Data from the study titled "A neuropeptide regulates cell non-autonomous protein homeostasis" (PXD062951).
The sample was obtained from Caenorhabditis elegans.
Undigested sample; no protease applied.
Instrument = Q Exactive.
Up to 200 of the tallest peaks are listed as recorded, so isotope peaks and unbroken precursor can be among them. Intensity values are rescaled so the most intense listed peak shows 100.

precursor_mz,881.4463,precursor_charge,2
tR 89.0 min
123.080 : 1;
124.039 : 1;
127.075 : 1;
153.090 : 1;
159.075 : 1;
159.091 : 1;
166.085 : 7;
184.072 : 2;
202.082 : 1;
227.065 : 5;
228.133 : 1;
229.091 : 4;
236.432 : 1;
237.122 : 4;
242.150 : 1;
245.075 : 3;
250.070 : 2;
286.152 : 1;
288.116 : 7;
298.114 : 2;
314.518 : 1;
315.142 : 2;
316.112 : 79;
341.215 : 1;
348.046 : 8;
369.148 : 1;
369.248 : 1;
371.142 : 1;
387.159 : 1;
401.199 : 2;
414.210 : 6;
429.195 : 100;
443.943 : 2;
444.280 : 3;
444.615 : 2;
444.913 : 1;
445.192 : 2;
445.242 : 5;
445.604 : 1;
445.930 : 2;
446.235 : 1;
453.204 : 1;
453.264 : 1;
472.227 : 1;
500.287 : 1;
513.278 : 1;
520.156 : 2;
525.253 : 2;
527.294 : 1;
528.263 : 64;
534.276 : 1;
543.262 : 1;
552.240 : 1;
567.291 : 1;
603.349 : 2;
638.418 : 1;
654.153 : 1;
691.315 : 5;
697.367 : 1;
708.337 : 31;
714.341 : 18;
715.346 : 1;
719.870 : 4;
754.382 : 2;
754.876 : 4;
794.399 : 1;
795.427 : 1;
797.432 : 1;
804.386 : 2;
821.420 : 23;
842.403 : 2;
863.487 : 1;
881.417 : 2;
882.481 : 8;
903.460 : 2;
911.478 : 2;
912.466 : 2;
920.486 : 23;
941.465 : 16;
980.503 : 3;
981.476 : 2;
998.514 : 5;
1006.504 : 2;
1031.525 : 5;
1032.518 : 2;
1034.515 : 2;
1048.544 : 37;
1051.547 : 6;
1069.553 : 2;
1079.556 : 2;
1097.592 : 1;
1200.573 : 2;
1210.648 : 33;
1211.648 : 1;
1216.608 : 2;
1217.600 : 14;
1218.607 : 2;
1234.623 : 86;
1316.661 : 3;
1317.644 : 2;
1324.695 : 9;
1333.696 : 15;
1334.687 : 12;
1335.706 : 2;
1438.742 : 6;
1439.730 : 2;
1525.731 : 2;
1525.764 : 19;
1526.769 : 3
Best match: (ac)-SDALVWQVIRNNSAF (99%)
Modifications: acetylation on the N-terminus | Intensity explained: 84% | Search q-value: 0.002 | Measured neutral mass: 1760.878 Da | Residues the ladder does not order: S1-D2
Matched peaks: y1 = 166.09 | y2 = 237.12 | y5 = 552.24 | y6 = 708.34 | y7 = 821.42 | y8 = 920.49 | y9 = 1048.54 | y10 = 1234.62 | y11 = 1333.70 | b2 = 245.08 | b3 = 316.11 | b4 = 429.20 | b5 = 528.26 | b6 = 714.34 | b7 = 842.40 | b8 = 941.47 | b10 = 1210.65 | b11 = 1324.70 | b12 = 1438.74 | b12^2 = 719.87 | b13 = 1525.76 | y6-17 = 691.32 | y8-17 = 903.46 | y9-17 = 1031.53 | y10-18 = 1216.61 | y10-17 = 1217.60 | y11-17 = 1316.66 | b2-18 = 227.07 | b13-18^2 = 754.38 | b13-17^2 = 754.88 | a3 = 288.12 | a4 = 401.20 | internal-SA = 159.08 | internal-NS-18 = 184.07 | internal-NS = 202.08 | internal-QV = 228.13 | internal-NN = 229.09 | internal-VW = 286.15 | internal-WQ = 315.14 | internal-QVI = 341.22 | internal-NNSA = 387.16 | internal-VWQ = 414.21 | internal-VWQV = 513.28 | internal-LVWQ = 527.29 | imm W = 159.09 | b6 M+1 = 715.35 | b10 M+1 = 1211.65 | y10-17 M+1 = 1218.61 | b13 M+1 = 1526.77